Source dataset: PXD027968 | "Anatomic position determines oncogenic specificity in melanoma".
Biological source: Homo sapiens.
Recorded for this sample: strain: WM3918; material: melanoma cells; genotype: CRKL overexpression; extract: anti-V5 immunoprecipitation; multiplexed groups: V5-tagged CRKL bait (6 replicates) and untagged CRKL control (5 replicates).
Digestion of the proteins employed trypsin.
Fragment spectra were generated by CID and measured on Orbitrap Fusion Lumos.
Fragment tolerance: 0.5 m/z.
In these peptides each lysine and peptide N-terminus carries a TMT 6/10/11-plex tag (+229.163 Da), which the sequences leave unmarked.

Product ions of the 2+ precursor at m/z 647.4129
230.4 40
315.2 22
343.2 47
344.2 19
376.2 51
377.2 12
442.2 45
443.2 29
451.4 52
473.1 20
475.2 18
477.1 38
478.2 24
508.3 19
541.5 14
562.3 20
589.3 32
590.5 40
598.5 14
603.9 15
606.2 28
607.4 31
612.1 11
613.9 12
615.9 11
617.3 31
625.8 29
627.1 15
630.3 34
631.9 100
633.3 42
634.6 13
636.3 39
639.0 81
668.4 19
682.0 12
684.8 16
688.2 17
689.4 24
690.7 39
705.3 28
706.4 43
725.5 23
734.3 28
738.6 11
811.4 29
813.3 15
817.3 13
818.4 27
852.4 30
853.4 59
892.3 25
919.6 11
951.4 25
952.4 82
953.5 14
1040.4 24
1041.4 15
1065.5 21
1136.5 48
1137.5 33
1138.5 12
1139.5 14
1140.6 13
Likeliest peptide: IVFVETK (50%); alternatively LVFVETK (50%)
Observed mass: 1292.811 Da
Explained peaks (first sequence): [(315.2, "a1"), (343.2, "b1"), (376.2, "y1"), (377.2, "y1 13C"), (442.2, "b2"), (477.1, "y2"), (589.3, "b3"), (606.2, "y3"), (688.2, "b4 or y4-NH3"), (705.3, "y4"), (817.3, "b5"), (852.4, "y5"), (951.4, "y6")]